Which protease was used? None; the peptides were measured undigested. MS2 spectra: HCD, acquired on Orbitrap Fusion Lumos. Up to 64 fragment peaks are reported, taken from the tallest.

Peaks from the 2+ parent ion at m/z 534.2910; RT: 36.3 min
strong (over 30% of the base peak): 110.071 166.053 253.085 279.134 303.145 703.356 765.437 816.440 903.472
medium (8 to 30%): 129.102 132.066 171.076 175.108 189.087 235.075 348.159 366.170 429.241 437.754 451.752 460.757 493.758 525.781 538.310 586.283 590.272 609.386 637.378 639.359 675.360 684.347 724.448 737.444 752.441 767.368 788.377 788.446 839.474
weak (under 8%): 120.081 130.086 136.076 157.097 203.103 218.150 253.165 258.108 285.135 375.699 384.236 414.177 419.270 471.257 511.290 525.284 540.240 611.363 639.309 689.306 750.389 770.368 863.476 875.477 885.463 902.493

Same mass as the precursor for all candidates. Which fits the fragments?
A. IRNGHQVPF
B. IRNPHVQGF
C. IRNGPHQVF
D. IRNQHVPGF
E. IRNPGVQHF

It is E, IRNPGVQHF. Matched b and y ions: 4 for A, 4 for B, 6 for C, 4 for D and 8 for E.

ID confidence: 99%
Fragment ions: 303.145 y2+, 684.347 y6+, 384.236 b3+, 538.310 b5+, 637.378 b6+, 765.437 b7+, 902.493 b8+, 451.752 b8++, 285.135 y2-H2O+, 414.177 y3-NH3+, 253.165 b2-NH3+, 885.463 b8-NH3+, 609.386 a6+, 737.444 a7+, 525.284 precursor-H2O++, 525.781 precursor-NH3++, 110.071 H immonium, 120.081 F immonium